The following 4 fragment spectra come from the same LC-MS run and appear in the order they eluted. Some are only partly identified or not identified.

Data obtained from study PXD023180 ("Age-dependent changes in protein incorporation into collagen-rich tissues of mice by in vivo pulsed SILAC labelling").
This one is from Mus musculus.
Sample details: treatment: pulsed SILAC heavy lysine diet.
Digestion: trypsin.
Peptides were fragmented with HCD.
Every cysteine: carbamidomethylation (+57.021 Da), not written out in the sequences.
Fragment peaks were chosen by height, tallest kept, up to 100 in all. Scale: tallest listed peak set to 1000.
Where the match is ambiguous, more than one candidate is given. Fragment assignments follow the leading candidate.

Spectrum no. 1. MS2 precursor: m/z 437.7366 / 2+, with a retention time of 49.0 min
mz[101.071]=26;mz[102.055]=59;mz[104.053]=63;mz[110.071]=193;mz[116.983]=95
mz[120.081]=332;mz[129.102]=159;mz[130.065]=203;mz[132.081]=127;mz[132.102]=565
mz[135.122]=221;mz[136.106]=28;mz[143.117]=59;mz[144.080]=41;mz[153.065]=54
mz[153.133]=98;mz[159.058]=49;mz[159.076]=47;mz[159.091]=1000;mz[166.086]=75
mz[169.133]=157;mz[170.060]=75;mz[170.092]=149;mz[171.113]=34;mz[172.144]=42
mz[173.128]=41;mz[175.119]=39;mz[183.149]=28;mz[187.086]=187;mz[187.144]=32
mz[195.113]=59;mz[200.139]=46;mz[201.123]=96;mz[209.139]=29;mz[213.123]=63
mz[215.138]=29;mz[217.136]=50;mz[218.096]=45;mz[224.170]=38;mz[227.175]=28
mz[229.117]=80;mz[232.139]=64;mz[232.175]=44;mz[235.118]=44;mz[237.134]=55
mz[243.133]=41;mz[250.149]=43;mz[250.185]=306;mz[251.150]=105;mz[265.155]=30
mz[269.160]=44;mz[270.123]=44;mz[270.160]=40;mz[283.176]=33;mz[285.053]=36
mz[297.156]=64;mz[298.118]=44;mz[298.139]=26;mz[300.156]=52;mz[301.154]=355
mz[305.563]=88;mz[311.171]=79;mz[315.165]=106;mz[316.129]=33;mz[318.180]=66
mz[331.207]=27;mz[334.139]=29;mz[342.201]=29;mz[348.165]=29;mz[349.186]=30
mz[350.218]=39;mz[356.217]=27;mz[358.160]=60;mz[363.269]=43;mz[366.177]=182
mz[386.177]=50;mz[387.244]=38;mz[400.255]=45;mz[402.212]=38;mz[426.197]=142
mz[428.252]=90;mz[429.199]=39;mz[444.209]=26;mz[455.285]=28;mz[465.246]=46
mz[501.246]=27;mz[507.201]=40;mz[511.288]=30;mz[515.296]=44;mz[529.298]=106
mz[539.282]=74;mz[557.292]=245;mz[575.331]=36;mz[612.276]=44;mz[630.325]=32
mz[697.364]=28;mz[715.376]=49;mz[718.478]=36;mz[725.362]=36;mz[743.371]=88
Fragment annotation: none made
Top hit: no peptide assigned

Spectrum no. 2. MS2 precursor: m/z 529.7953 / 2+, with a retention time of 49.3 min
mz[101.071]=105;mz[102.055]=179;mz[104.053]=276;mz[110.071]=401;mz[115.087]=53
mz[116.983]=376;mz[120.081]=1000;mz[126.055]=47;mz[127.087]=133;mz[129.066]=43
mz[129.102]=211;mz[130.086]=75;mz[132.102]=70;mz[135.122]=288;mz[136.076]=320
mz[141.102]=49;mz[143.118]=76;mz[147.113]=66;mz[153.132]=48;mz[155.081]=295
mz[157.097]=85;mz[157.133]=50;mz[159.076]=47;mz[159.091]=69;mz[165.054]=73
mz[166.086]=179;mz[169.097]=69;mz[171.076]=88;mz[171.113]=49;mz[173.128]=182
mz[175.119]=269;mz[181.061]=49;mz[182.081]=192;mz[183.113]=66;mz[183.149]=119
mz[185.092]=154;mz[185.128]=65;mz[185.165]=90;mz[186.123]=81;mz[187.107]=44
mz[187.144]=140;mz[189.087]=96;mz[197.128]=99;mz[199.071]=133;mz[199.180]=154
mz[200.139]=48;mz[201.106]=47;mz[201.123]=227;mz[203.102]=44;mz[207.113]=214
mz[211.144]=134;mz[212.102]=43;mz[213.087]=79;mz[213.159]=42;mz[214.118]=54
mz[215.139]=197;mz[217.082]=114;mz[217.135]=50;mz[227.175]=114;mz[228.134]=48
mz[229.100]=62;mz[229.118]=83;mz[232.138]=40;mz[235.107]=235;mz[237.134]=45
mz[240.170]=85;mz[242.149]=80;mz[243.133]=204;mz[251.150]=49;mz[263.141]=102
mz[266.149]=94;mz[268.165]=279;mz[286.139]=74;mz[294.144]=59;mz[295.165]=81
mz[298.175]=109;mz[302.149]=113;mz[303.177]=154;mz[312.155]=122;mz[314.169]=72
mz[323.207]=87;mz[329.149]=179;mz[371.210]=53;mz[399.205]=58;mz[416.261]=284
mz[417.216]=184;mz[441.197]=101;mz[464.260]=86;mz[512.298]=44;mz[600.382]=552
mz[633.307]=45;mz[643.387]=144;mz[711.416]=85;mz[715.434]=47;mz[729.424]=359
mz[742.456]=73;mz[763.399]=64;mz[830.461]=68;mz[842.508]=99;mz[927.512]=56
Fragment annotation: 175.119 = y1, 303.177 = y2, 416.261 = y3, 600.382 = y5, 729.424 = y6, 842.508 = y7, 217.082 = b2, 711.416 = y6-H2O, 199.071 = b2-H2O, 312.155 = b3-H2O, 441.197 = b4-H2O, 102.055 = a1, 189.087 = a2, 101.071 = Q immonium
Top hit: ESLEALLQR 0.90

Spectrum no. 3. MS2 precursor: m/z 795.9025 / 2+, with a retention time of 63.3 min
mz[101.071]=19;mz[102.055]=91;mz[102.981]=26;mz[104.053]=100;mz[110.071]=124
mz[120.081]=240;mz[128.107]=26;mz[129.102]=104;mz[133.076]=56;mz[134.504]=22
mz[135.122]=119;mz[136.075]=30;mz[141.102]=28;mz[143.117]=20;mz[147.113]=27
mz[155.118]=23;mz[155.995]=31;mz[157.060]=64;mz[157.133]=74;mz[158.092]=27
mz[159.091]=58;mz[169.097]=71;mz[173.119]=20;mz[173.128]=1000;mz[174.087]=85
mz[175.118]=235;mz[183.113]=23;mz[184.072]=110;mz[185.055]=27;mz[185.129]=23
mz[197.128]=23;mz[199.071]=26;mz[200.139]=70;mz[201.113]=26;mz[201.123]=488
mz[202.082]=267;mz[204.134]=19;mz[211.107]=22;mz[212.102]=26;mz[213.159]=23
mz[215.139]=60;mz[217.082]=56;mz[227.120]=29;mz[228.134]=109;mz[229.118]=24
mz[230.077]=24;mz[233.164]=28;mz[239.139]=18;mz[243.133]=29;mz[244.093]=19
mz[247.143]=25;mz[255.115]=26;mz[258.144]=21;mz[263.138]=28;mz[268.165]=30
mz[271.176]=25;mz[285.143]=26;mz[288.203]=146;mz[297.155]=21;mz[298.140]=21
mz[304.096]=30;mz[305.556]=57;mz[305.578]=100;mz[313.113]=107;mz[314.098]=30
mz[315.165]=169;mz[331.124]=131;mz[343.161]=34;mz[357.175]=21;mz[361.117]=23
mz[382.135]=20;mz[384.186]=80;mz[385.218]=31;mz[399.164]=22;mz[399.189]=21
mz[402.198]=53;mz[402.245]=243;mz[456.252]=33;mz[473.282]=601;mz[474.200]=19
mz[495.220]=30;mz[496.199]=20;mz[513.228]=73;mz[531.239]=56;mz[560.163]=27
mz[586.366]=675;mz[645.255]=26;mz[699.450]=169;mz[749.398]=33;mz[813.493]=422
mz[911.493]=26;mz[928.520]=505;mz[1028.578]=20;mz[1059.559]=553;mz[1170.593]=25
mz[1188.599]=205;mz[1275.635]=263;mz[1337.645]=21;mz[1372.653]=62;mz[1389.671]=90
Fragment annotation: none made
Top hit: unknown

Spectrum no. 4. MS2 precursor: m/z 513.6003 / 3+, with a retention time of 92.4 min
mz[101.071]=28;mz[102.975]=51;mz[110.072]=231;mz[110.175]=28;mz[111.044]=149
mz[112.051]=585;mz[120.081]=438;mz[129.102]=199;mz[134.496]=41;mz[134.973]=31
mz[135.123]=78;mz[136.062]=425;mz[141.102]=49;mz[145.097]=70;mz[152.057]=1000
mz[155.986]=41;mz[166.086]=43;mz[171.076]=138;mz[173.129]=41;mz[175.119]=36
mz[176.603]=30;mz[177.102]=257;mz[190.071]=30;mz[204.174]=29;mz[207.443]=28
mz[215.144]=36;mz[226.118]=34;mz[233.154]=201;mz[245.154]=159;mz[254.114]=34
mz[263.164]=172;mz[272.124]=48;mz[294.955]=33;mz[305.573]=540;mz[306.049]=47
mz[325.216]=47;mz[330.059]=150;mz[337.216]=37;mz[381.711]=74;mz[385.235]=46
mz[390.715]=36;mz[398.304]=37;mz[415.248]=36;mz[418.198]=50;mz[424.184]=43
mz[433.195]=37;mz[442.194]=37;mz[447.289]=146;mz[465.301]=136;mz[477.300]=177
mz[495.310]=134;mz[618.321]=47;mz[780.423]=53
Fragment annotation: none made
Top hit: no peptide assigned